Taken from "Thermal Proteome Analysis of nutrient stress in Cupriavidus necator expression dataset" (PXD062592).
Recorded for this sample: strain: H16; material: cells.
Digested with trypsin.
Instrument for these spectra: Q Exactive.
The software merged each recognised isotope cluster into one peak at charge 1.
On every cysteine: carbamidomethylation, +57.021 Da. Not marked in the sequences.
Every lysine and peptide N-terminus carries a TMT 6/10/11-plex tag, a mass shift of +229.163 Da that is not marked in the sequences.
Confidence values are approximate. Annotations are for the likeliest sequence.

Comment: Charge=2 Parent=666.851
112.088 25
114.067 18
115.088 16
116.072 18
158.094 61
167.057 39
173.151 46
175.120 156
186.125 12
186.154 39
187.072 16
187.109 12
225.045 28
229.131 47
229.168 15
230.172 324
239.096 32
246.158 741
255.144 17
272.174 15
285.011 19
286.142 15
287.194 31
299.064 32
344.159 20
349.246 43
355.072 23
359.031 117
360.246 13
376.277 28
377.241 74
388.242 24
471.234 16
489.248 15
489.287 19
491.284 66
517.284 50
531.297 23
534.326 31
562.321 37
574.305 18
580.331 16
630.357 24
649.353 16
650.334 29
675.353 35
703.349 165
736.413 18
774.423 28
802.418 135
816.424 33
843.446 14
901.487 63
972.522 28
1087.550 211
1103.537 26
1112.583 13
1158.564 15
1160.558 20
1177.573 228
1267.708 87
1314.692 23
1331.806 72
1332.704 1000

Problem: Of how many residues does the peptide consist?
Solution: Number of residues: 11.

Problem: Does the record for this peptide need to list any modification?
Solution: Negative.

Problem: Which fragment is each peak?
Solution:
ion	m/z
prec+	1332.704
y2+	246.158
tag ion	230.172
b9+	1087.550
b5+	703.349
y1+	175.120
b6+	802.418
b7+	901.487
y1-NH3+	158.094
b3+	517.284
y2-NH3+	229.131
a5+	675.353
y8+	816.424
b1+	287.194
b8+	972.522
a6+	774.423
imm R-NH3	112.088
y6+	630.357
b2+	388.242
y5+	531.297
y3-NH3+	344.159
a3+	489.287
b4+	574.305
internal-EG	187.072
internal-GEV	286.142
a2+	360.246

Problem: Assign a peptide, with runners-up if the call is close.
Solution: GTEGEVVADAR
Probability: 0.99

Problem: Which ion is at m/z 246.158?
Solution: The ion observed at m/z 246.158 is y2+. It represents the last 2 residues (AR), charge 1+.

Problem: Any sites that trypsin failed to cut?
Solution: It has none.